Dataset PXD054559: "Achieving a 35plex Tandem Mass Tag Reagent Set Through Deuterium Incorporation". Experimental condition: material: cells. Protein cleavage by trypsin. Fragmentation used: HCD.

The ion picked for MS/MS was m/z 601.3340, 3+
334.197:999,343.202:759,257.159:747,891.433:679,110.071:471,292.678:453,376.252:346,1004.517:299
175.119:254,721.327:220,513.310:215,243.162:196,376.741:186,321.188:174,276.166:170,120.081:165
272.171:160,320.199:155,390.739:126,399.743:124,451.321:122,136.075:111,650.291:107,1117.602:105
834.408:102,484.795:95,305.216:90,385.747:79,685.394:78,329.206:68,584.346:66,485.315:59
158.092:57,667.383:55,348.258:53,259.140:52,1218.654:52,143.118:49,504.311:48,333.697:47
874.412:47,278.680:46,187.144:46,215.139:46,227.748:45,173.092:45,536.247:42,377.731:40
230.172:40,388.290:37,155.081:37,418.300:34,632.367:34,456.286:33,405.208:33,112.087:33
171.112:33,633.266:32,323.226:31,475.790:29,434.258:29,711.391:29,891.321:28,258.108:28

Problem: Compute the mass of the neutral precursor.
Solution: The expression (m/z − 1.00728) × 3 evaluates to 1800.980 Da.

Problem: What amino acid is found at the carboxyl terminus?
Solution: Arginine (R)

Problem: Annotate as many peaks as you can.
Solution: 175.119 [y1 +R] | 276.166 [y2 +T] | 405.208 [y3 +E] | 536.247 [y4 +M] | 650.291 [y5 +N] | 721.327 [y6 +A] | 834.408 [y7 +L] | 891.433 [y8 +G] | 1004.517 [y9 +L] | 1117.602 [y10 +L] | 1218.654 [y11 +T] | 376.252 [b1 +[TMTpro]-A] | 513.310 [b2 +H] | 257.159 [b2^2] | 584.346 [b3 +A] | 292.678 [b3^2] | 685.394 [b4 +T] | 343.202 [b4^2] | 399.743 [b5^2 +L] | 456.286 [b6^2 +L] | 484.795 [b7^2 +G] | 158.092 [y1-NH3] | 259.140 [y2-NH3] | 633.266 [y5-NH3] | 874.412 [y8-NH3] | 667.383 [b4-H2O] | 334.197 [b4-H2O^2] | 390.739 [b5-H2O^2] | 475.790 [b7-H2O^2] | 348.258 [a1] | 485.315 [a2] | 143.118 [internal LG-CO] | 155.081 [internal AT-H2O] | 171.112 [internal LG] | 173.092 [internal AT] | 187.144 [internal TL-CO] | 215.139 [internal TL] | 110.071 [Imm-H] | 112.087 [Imm-R-NH3] | 305.216 [whole tag]

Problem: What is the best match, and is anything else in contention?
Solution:
#1 [TMTpro]-AHATLLGLANMETR 0.99

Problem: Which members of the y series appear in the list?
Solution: y1, y2, y3, y4, y5, y6, y7, y8, y9, y10 and y11.

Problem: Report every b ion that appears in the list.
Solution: b1, b2, b3, b4, b5, b6 and b7.

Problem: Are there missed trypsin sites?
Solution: There are none.